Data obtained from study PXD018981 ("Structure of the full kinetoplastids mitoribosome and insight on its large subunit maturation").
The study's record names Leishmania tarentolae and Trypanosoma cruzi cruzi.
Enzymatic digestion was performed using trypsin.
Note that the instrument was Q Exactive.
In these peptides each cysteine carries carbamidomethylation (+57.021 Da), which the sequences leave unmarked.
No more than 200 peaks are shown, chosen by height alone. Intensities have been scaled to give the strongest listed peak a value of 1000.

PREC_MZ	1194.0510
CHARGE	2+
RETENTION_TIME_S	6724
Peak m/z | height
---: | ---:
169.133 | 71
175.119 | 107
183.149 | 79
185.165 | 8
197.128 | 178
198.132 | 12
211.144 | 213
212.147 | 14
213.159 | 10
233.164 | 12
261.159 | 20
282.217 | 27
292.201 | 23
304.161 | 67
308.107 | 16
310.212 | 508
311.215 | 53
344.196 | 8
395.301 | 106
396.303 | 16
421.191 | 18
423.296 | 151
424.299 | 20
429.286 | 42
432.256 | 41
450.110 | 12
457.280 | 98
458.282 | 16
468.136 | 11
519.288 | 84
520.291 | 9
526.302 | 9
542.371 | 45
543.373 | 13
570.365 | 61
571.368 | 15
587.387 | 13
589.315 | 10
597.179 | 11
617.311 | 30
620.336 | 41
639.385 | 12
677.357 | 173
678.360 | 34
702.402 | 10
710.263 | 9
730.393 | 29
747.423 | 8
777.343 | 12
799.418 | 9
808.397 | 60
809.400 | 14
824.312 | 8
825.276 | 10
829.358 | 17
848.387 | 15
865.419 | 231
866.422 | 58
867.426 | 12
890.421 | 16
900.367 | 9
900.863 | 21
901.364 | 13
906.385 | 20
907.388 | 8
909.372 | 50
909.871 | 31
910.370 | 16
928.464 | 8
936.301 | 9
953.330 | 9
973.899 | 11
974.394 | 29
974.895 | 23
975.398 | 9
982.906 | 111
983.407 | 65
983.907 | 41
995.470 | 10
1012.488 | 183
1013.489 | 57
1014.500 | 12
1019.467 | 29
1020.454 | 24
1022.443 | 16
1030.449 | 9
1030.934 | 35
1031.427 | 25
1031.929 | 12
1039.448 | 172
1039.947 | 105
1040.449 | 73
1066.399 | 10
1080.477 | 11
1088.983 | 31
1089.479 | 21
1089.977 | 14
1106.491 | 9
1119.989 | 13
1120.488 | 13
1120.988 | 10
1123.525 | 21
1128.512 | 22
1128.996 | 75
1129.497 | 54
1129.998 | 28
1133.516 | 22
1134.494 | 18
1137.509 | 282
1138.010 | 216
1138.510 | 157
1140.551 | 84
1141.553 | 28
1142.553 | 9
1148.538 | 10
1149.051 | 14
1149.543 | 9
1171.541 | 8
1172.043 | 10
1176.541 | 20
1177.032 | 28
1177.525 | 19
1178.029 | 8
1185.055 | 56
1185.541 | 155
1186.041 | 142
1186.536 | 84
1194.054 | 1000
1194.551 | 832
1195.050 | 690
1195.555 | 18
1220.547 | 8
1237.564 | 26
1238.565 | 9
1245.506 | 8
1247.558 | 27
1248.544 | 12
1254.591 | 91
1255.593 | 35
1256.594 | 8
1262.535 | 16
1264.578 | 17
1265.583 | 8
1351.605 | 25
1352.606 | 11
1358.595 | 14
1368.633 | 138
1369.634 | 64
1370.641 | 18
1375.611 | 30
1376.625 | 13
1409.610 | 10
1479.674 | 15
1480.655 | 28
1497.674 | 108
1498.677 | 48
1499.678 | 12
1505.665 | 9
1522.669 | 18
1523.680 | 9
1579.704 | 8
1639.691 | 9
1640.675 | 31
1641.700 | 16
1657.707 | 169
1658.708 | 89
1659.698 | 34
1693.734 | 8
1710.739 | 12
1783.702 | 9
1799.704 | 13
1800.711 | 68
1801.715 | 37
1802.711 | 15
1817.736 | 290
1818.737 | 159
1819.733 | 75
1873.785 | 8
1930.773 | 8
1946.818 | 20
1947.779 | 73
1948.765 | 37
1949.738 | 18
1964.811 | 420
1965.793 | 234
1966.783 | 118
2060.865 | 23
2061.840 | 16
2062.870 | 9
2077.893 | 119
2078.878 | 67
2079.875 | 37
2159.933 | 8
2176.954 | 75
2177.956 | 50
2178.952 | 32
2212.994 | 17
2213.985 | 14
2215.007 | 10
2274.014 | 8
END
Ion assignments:
- int(PV-CO), 169.13
- y1, 175.12
- a2, 183.15
- int(VI-CO), 185.17
- int(PV), 197.13
- int(PV) 13C, 198.13
- b2, 211.14
- b2 13C, 212.15
- int(VI), 213.16
- int(IF-CO), 233.16
- int(IF), 261.16
- a3, 282.22
- b3-H2O, 292.20
- y2, 304.16
- int(FC), 308.11
- b3, 310.21
- b3 13C, 311.22
- a4, 395.30
- a4 13C, 396.30
- int(IFC), 421.19
- b4, 423.30
- b4 13C, 424.30
- y3, 432.26
- int(CCE), 450.11
- int(PVIF), 457.28
- int(PVIF) 13C, 458.28
- int(FCC), 468.14
- y4, 519.29
- y4 13C, 520.29
- a5, 542.37
- a5 13C, 543.37
- b5, 570.37
- b5 13C, 571.37
- int(FCCE), 597.18
- int(PVIFC), 617.31
- y5, 620.34
- y6, 677.36
- y6 13C, 678.36
- a6, 702.40
- b6, 730.39
- int(PVIFCC), 777.34
- y7, 808.40
- y7 13C, 809.40
- y14^2, 829.36
- y8-NH3, 848.39
- y8, 865.42
- y8 13C, 866.42
- y8 13C2, 867.43
- b7, 890.42
- y15-H2O^2, 900.37
- y15-NH3^2, 900.86
- y15-NH3^2 13C, 901.36
- y15^2, 909.37
- y15^2 13C, 909.87
- y15^2 13C2, 910.37
- y16-H2O^2, 973.90
- y16-NH3^2, 974.39
- y16-NH3^2 13C, 974.90
- y16-NH3^2 13C2, 975.40
- y16^2, 982.91
- y16^2 13C, 983.41
- y16^2 13C2, 983.91
- y9-NH3, 995.47
- y9, 1012.49
- y9 13C, 1013.49
- y9 13C2, 1014.50
- b8, 1019.47
- y17-H2O^2, 1030.45
- y17-NH3^2, 1030.93
- y17-NH3^2 13C, 1031.43
- y17-NH3^2 13C2, 1031.93
- y17^2, 1039.45
- y17^2 13C, 1039.95
- y17^2 13C2, 1040.45
- y18-NH3^2, 1080.48
- y18^2, 1088.98
- y18^2 13C, 1089.48
- y18^2 13C2, 1089.98
- y10-NH3, 1123.53
- y19-H2O^2, 1128.51
- y19-NH3^2, 1129.00
- y19-NH3^2 13C, 1129.50
- y19-NH3^2 13C2, 1130.00
- b9, 1133.52
- y19^2, 1137.51
- y19^2 13C, 1138.01
- y19^2 13C2, 1138.51
- y10, 1140.55
- y10 13C, 1141.55
- y10 13C2, 1142.55
- precursor-H2O^2, 1185.06
- precursor-NH3^2, 1185.54
- precursor-NH3^2 13C, 1186.04
- precursor-NH3^2 13C2, 1186.54
- precursor^2, 1194.05
- precursor^2 13C, 1194.55
- precursor^2 13C2, 1195.05
- precursor^2 13C3, 1195.56
- y11-NH3, 1237.56
- y11-NH3 13C, 1238.57
- b10, 1247.56
- y11, 1254.59
- y11 13C, 1255.59
- y11 13C2, 1256.59
- y12-NH3, 1351.61
- y12-NH3 13C, 1352.61
- b11-NH3, 1358.60
- y12, 1368.63
- y12 13C, 1369.63
- y12 13C2, 1370.64
- b11, 1375.61
- b11 13C, 1376.63
- y13-H2O, 1479.67
- y13-NH3, 1480.66
- y13, 1497.67
- y13 13C, 1498.68
- y13 13C2, 1499.68
- b12-NH3, 1505.67
- b12, 1522.67
- b12 13C, 1523.68
- b13, 1579.70
- y14-H2O, 1639.69
- y14-NH3, 1640.68
- y14, 1657.71
- y14 13C, 1658.71
- y14 13C2, 1659.70
- b14, 1710.74
- y15-NH3, 1800.71
- y15-NH3 13C, 1801.72
- y15-NH3 13C2, 1802.71
- y15, 1817.74
- y15 13C, 1818.74
- y15 13C2, 1819.73
- y16-NH3, 1947.78
- y16, 1964.81
- y17-NH3, 2060.87
- y17, 2077.89
- y18-NH3, 2159.93
- y18, 2176.95
- y18 13C, 2177.96
- y18 13C2, 2178.95
- b19, 2212.99
- b19 13C, 2213.99
- y19, 2274.01
Ranking:
1) IPVIFCCENNQFGMGTSKER, probability 99%
PTMs: only the fixed ones
Theoretical neutral mass: 2386.0868 Da
Error: +0.3 ppm
Explained intensity: 90%
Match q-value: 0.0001
Order not fixed by the main ion series: none